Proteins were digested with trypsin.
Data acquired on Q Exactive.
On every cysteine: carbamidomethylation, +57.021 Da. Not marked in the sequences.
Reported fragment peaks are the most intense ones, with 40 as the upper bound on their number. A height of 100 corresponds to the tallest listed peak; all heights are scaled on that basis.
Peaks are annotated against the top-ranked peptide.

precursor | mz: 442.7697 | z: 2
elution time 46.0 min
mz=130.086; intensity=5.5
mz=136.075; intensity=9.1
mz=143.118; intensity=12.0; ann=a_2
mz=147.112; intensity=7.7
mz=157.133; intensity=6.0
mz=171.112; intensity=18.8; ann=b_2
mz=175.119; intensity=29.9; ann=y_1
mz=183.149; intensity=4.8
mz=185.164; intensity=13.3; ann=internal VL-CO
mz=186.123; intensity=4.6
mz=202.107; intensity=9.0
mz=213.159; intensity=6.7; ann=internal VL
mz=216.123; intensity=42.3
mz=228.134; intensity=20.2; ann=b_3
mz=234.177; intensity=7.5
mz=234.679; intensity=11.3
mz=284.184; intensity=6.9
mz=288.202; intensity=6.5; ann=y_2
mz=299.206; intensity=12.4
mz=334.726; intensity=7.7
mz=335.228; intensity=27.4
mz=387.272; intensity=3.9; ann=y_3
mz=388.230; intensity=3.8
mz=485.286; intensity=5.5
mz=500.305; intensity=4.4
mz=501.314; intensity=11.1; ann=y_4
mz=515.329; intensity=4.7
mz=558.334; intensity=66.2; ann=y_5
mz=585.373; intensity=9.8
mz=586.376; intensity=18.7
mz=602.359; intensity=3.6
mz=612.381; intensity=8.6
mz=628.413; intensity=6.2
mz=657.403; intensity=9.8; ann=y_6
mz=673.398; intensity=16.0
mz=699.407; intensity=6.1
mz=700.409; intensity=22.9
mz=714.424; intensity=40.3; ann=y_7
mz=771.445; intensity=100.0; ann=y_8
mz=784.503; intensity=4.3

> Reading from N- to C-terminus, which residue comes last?
Arginine (R)

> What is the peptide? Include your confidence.
LGGVGNVLR
Confidence in the match: near certain

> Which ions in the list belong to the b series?
b2 and b3.